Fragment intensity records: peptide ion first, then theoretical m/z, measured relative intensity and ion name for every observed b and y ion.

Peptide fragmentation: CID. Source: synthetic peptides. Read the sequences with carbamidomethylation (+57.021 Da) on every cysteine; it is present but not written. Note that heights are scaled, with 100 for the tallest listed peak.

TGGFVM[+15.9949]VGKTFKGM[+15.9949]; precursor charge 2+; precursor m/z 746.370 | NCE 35
(216.098 m/z, 3) [b3]
(223.075 m/z, 3) [y2]
(351.170 m/z, 8) [y3]
(363.166 m/z, 18) [b4]
(392.705 m/z, 1) [y7(2+)]
(442.239 m/z, 1) [y8(2+)]
(447.231 m/z, 3) [b9(2+)]
(462.235 m/z, 24) [b5]
(497.755 m/z, 1) [b10(2+)]
(498.238 m/z, 10) [y4]
(515.757 m/z, 15) [y9(2+)]
(565.291 m/z, 24) [y10(2+)]
(571.289 m/z, 2) [b11(2+)]
(599.286 m/z, 43) [y5]
(609.270 m/z, 24) [b6]
(635.337 m/z, 27) [b12(2+)]
(638.825 m/z, 13) [y11(2+)]
(663.847 m/z, 45) [b13(2+)]
(667.336 m/z, 31) [y12(2+)]
(695.846 m/z, 29) [y13(2+)]
(708.339 m/z, 33) [b7]
(727.381 m/z, 22) [y6]
(765.360 m/z, 5) [b8]
(784.402 m/z, 100) [y7]
(883.471 m/z, 54) [y8]
(893.455 m/z, 20) [b9]
(994.503 m/z, 6) [b10]
(1030.506 m/z, 65) [y9]
(1129.574 m/z, 17) [y10]
(1141.571 m/z, 22) [b11]
(1269.666 m/z, 8) [b12]
(1276.643 m/z, 2) [y11]

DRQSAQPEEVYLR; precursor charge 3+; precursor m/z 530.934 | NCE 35
(175.119 m/z, 2) [y1]
(272.135 m/z, 2) [b2]
(279.635 m/z, 6) [b5(2+)]
(288.203 m/z, 9) [y2]
(340.192 m/z, 1) [y5(2+)]
(343.664 m/z, 53) [b6(2+)]
(392.191 m/z, 2) [b7(2+)]
(400.194 m/z, 2) [b3]
(404.714 m/z, 4) [y6(2+)]
(451.266 m/z, 16) [y3]
(453.240 m/z, 100) [y7(2+)]
(456.712 m/z, 11) [b8(2+)]
(487.226 m/z, 5) [b4]
(517.269 m/z, 13) [y8(2+)]
(521.233 m/z, 25) [b9(2+)]
(550.335 m/z, 8) [y4]
(552.788 m/z, 1) [y9(2+)]
(558.263 m/z, 15) [b5]
(570.768 m/z, 21) [b10(2+)]
(652.299 m/z, 5) [b11(2+)]
(679.377 m/z, 15) [y5]
(686.322 m/z, 63) [b6]
(708.841 m/z, 13) [b12(2+)]
(808.420 m/z, 3) [y6]
(905.473 m/z, 48) [y7]

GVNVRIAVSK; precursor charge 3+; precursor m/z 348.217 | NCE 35
(157.097 m/z, 8) [b2]
(263.658 m/z, 3) [b5(2+)]
(320.200 m/z, 1) [b6(2+)]
(333.213 m/z, 3) [y3]
(337.221 m/z, 2) [y6(2+)]
(355.719 m/z, 1) [b7(2+)]
(370.208 m/z, 1) [b4]
(386.756 m/z, 5) [y7(2+)]
(404.250 m/z, 2) [y4]
(443.777 m/z, 100) [y8(2+)]
(448.769 m/z, 1) [b9(2+)]
(517.334 m/z, 2) [y5]

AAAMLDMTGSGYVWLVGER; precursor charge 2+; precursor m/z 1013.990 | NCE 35
(345.159 m/z, 3) [b4]
(361.183 m/z, 35) [y3]
(458.243 m/z, 4) [b5]
(460.251 m/z, 18) [y4]
(573.336 m/z, 40) [y5]
(611.814 m/z, 1) [y11(2+)]
(704.311 m/z, 10) [b7]
(759.415 m/z, 100) [y6]
(805.358 m/z, 20) [b8]
(841.914 m/z, 3) [y15(2+)]
(858.483 m/z, 26) [y7]
(862.380 m/z, 9) [b9]
(907.434 m/z, 7) [y16(2+)]
(942.953 m/z, 6) [y17(2+)]
(949.412 m/z, 14) [b10]
(978.471 m/z, 3) [y18(2+)]
(1006.433 m/z, 1) [b11]
(1021.547 m/z, 13) [y8]
(1078.568 m/z, 38) [y9]
(1165.600 m/z, 23) [y10]
(1169.497 m/z, 18) [b12]
(1222.621 m/z, 50) [y11]
(1268.565 m/z, 53) [b13]
(1323.669 m/z, 33) [y12]
(1454.710 m/z, 36) [y13]
(1567.728 m/z, 15) [b15]
(1569.737 m/z, 16) [y14]
(1666.797 m/z, 43) [b16]
(1682.821 m/z, 5) [y15]
(1723.818 m/z, 2) [b17]
(1852.861 m/z, 4) [b18]

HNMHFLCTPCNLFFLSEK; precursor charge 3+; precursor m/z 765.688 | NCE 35
(252.109 m/z, 3) [b2]
(260.608 m/z, 2) [b4(2+)]
(276.155 m/z, 5) [y2]
(312.174 m/z, 3) [y5(2+)]
(334.142 m/z, 17) [b5(2+)]
(363.187 m/z, 12) [y3]
(383.150 m/z, 7) [b3]
(385.708 m/z, 1) [y6(2+)]
(390.684 m/z, 29) [b6(2+)]
(470.699 m/z, 30) [b7(2+)]
(476.271 m/z, 6) [y4]
(499.271 m/z, 6) [y8(2+)]
(520.208 m/z, 13) [b4]
(521.223 m/z, 41) [b8(2+)]
(569.750 m/z, 1) [b9(2+)]
(579.287 m/z, 4) [y9(2+)]
(623.340 m/z, 20) [y5]
(627.813 m/z, 100) [y10(2+)]
(649.765 m/z, 8) [b10(2+)]
(667.277 m/z, 18) [b5]
(678.337 m/z, 40) [y11(2+)]
(706.786 m/z, 16) [b11(2+)]
(758.352 m/z, 5) [y12(2+)]
(770.408 m/z, 4) [y6]
(780.361 m/z, 25) [b6]
(814.894 m/z, 9) [y13(2+)]
(836.863 m/z, 26) [b13(2+)]
(883.492 m/z, 14) [y7]
(888.428 m/z, 13) [y14(2+)]
(910.397 m/z, 18) [b14(2+)]
(940.392 m/z, 11) [b7]
(956.958 m/z, 5) [y15(2+)]
(966.939 m/z, 25) [b15(2+)]
(997.535 m/z, 13) [y8]
(1010.455 m/z, 12) [b16(2+)]
(1022.478 m/z, 3) [y16(2+)]
(1041.439 m/z, 28) [b8]
(1074.976 m/z, 11) [b17(2+)]
(1079.500 m/z, 11) [y17(2+)]
(1138.492 m/z, 2) [b9]
(1157.566 m/z, 7) [y9]
(1254.619 m/z, 72) [y10]
(1355.666 m/z, 12) [y11]
(1515.697 m/z, 6) [y12]

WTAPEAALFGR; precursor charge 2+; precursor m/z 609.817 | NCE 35
(232.140 m/z, 4) [y2]
(288.134 m/z, 13) [b2]
(359.171 m/z, 6) [b3]
(379.209 m/z, 12) [y3]
(382.208 m/z, 1) [y7(2+)]
(430.735 m/z, 17) [y8(2+)]
(456.224 m/z, 2) [b4]
(466.253 m/z, 35) [y9(2+)]
(492.293 m/z, 15) [y4]
(516.777 m/z, 3) [y10(2+)]
(563.330 m/z, 13) [y5]
(585.267 m/z, 4) [b5]
(634.367 m/z, 7) [y6]
(656.304 m/z, 3) [b6]
(727.341 m/z, 3) [b7]
(763.410 m/z, 4) [y7]
(840.425 m/z, 4) [b8]
(860.462 m/z, 100) [y8]
(931.500 m/z, 68) [y9]
(987.493 m/z, 4) [b9]
(1032.547 m/z, 7) [y10]
(1044.515 m/z, 3) [b10]

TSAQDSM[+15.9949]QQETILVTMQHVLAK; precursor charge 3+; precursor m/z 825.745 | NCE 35
(331.234 m/z, 2) [y3]
(388.183 m/z, 3) [b4]
(430.302 m/z, 1) [y4]
(464.258 m/z, 2) [y8(2+)]
(503.210 m/z, 9) [b5]
(513.792 m/z, 1) [y9(2+)]
(567.361 m/z, 5) [y5]
(570.334 m/z, 7) [y10(2+)]
(590.242 m/z, 7) [b6]
(626.876 m/z, 3) [y11(2+)]
(677.400 m/z, 6) [y12(2+)]
(695.420 m/z, 8) [y6]
(737.277 m/z, 6) [b7]
(741.921 m/z, 7) [y13(2+)]
(805.950 m/z, 12) [y14(2+)]
(865.336 m/z, 3) [b8]
(869.980 m/z, 12) [y15(2+)]
(927.508 m/z, 19) [y8]
(943.497 m/z, 20) [y16(2+)]
(987.013 m/z, 56) [y17(2+)]
(993.394 m/z, 2) [b9]
(1026.576 m/z, 14) [y9]
(1044.527 m/z, 100) [y18(2+)]
(1073.001 m/z, 7) [b19(2+)]
(1108.556 m/z, 19) [y19(2+)]
(1122.437 m/z, 5) [b10]
(1139.661 m/z, 10) [y10]
(1144.075 m/z, 15) [y20(2+)]
(1165.062 m/z, 3) [b21(2+)]
(1187.591 m/z, 1) [y21(2+)]
(1336.568 m/z, 1) [b12]
(1353.792 m/z, 2) [y12]
(1449.653 m/z, 1) [b13]
(1482.835 m/z, 1) [y13]